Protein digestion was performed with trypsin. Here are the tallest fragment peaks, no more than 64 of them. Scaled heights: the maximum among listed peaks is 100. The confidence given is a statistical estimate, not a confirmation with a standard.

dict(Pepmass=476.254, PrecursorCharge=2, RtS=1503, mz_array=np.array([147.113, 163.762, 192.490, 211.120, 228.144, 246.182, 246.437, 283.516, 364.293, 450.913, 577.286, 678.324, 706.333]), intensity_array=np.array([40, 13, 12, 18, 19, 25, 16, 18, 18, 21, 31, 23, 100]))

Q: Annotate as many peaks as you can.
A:
706.33: b6
147.11: y1
577.29: b5
246.18: y2
228.14: b2
211.12: b2-17

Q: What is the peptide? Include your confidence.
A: ARHPDEVK
Certainty: 95%

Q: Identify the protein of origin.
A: DNA polymerase alpha catalytic subunit (POLA, Q9FHA3), residues 1242 to 1249 (other genes whose proteins hold it: 2).

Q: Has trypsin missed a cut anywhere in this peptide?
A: n = 1; after R2.

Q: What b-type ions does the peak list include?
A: b2, b5 and b6.